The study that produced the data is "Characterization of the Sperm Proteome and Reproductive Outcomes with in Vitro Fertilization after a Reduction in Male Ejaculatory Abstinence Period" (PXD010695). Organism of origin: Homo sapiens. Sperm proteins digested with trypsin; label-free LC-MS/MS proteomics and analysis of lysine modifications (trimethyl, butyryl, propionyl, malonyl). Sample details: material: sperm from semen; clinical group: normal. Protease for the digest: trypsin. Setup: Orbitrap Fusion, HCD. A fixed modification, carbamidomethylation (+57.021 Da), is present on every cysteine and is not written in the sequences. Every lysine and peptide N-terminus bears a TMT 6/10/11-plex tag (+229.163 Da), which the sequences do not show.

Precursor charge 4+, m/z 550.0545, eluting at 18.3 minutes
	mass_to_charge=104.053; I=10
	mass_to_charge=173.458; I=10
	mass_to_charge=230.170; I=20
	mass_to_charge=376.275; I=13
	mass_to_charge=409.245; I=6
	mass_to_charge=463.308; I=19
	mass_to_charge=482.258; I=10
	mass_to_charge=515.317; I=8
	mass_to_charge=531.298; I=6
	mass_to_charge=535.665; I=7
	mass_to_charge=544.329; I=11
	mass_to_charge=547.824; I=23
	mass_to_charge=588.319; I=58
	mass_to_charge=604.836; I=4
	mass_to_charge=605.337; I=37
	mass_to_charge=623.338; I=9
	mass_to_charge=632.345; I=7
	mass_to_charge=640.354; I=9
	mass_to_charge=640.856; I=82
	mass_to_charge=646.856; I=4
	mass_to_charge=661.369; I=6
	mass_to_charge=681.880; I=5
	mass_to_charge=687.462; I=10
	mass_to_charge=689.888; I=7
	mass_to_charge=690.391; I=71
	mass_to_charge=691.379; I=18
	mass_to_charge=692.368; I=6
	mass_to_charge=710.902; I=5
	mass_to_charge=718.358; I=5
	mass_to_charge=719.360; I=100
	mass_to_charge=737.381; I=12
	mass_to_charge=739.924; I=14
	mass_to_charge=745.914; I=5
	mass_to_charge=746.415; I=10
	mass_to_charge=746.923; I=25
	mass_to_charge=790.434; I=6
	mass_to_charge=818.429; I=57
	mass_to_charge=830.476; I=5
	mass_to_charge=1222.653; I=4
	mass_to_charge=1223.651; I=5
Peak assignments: 376.275 = y1 +K | 463.308 = y2 +S | 623.338 = y3 +C | 737.381 = y4 +N | 547.824 = y5 2+ +K | 605.337 = y6 2+ +D | 640.856 = y7 2+ +A | 690.391 = y8 2+ +V | 739.924 = y9 2+ +V | 531.298 = b3 +ATE | 588.319 = b4 +G | 719.360 = b5 +M | 818.429 = b6 +V | 632.345 = y7-NH3 2+ | 681.880 = y8-NH3 2+ | 790.434 = a6 | 544.329 = ADK internal | 104.053 = M immonium | 230.170 = cleaved tag
Match: ATEGMVVADKNCSK
Assignment confidence: high
Modifications: only the fixed ones | Chemical formula: C84[13C]12H164N21[15N]3O29S2 | Theoretical neutral mass: 2196.1851 Da | Error: +1.7 ppm | Bonds covered: 11 of 13 | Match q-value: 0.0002 | Precursor neutral mass: 2196.189 Da | Residues the ladder does not order: A1-E3